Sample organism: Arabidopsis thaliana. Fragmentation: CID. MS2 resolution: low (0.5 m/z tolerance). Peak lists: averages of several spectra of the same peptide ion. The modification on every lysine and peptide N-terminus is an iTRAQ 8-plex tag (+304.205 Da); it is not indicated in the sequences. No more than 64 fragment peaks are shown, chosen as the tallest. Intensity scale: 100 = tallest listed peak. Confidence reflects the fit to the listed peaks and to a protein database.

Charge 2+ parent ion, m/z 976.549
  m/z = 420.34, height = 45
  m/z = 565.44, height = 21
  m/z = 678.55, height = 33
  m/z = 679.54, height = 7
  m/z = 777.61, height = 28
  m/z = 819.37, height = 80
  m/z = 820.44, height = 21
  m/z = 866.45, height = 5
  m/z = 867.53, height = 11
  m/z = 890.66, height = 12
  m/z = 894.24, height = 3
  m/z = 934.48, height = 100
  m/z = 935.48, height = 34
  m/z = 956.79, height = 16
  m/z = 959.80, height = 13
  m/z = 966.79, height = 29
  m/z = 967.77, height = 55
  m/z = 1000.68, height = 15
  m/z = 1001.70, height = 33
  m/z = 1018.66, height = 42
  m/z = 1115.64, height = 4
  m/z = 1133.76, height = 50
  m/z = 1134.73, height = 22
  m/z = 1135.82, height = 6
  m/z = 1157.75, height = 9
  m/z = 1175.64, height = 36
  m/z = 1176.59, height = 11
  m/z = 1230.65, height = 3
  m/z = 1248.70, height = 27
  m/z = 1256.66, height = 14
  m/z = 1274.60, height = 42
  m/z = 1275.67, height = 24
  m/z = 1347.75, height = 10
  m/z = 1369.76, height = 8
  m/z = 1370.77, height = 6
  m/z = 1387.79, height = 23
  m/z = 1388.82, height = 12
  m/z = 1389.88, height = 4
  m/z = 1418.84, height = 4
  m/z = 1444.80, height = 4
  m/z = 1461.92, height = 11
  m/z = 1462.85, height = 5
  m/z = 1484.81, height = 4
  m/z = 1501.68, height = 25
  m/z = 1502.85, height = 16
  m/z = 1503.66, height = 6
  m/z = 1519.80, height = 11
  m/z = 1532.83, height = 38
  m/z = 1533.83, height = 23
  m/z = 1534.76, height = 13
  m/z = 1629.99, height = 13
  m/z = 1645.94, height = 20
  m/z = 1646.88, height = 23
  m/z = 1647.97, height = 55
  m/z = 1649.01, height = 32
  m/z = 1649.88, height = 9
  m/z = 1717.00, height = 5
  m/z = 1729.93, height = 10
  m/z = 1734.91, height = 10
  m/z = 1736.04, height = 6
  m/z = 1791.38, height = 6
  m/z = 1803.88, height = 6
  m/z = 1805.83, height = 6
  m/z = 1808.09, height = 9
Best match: DANVDDQIVLNK 0.99
Modifications: only the fixed ones
Formula: C70[13C]14H142N22[15N]2O28
Calculated mass: 1951.0836 Da
Explained intensity: 74%
From protein: Large ribosomal subunit protein bL21c (RPL21, P51412)
Location: 126-137
Residues whose order the peaks leave open: none
Assigned peaks: 565.44 y2; 678.55 y3; 777.61 y4; 890.66 y5; 1018.66 y6; 1133.76 y7; 1248.70 y8; 1347.75 y9; 1461.92 y10; 1532.83 y11; 420.34 b1; 819.37 b5; 934.48 b6; 1175.64 b8; 1274.60 b9; 1387.79 b10; 1501.68 b11; 1000.68 y6-H2O; 1001.70 y6-NH3; 1115.64 y7-H2O; 1230.65 y8-H2O; 1444.80 y10-NH3; 1157.75 b8-H2O; 1256.66 b9-H2O; 1369.76 b10-H2O; 1484.81 b11-NH3; 967.77 prec-H2O++; 679.54 y3 isotope; 820.44 b5 isotope; 935.48 b6 isotope; 1134.73 y7 isotope; 1176.59 b8 isotope; 1275.67 b9 isotope; 1388.82 b10 isotope; 1462.85 y10 isotope; 1502.85 b11 isotope; 1533.83 y11 isotope